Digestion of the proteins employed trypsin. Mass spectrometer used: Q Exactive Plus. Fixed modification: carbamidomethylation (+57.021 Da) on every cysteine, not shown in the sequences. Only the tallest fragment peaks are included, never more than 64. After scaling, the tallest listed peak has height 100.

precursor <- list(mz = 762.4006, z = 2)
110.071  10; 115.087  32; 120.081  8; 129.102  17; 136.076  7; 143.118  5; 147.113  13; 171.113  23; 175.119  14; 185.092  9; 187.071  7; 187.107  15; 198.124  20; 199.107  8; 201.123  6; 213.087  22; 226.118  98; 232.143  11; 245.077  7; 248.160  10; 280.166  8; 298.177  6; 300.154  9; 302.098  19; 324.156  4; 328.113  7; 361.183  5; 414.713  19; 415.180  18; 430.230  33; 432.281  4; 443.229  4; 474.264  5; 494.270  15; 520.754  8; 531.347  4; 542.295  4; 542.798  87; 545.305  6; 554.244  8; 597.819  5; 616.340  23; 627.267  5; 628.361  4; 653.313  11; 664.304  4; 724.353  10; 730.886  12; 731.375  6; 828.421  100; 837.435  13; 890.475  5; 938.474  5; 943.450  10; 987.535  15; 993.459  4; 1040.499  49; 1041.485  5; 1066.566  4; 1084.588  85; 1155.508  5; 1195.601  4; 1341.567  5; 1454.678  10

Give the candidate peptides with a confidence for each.
DVPQPPETEVALTK, almost certain

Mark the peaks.
147.11 y1, 248.16 y2, 432.28 y4, 531.35 y5, 890.48 y8, 987.54 y9, 494.27 y9(2+), 1084.59 y10, 542.80 y10(2+), 993.46 b9, 129.10 y1-18, 597.82 y11-18(2+), 187.11 a2, 300.15 internal EVA, 324.16 internal PPE, 554.24 internal PPETE, 653.31 internal PPETEV

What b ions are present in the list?
b9.

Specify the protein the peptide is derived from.
Microtubule-associated protein (MAP4, A0A8C0P3H4), residues 639 to 652.

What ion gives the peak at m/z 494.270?
What appears at m/z 494.270 is y9(2+), namely the last 9 residues (PETEVALTK), charge 2+.

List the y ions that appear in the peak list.
y1, y2, y4, y5, y8, y9 and y10.